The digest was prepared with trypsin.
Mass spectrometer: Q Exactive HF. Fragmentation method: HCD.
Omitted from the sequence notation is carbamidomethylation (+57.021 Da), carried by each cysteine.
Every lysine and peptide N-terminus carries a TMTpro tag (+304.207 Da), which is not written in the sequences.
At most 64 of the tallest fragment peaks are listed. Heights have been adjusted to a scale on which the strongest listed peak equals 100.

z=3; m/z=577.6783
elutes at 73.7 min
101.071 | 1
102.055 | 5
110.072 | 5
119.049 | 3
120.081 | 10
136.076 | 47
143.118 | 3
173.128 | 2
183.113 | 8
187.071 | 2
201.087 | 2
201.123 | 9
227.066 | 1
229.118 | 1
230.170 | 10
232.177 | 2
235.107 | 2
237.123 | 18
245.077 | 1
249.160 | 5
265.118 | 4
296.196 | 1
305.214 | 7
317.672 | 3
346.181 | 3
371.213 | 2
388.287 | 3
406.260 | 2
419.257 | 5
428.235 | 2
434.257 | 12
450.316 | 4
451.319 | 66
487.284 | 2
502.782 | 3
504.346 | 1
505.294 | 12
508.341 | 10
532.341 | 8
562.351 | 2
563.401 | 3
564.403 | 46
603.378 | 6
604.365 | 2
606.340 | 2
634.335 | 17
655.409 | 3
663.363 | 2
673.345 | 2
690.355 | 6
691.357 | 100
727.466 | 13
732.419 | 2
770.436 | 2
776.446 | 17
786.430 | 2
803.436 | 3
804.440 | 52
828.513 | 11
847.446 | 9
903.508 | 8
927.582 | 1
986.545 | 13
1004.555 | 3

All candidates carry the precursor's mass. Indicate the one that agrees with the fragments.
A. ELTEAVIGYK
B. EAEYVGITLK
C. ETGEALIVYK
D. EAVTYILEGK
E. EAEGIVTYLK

E

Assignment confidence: very strong, 99%
Ion assignments:
  102.055 E immonium
  136.076 Y immonium
  173.128 internal VT-CO
  183.113 internal VT-H2O
  187.071 internal EG
  201.087 internal AE
  201.123 internal VT
  237.123 internal TY-CO
  265.118 internal TY
  305.214 tag ion
  406.260 a1
  434.257 b1
  451.319 y1
  487.284 b2-H2O
  505.294 b2
  564.403 y2
  606.340 a3
  634.335 b3
  663.363 a4
  673.345 b4-H2O
  691.357 b4
  727.466 y3
  776.446 a5
  786.430 b5-H2O
  804.440 b5
  828.513 y4
  903.508 b6
  927.582 y5
  986.545 b7-H2O
  1004.555 b7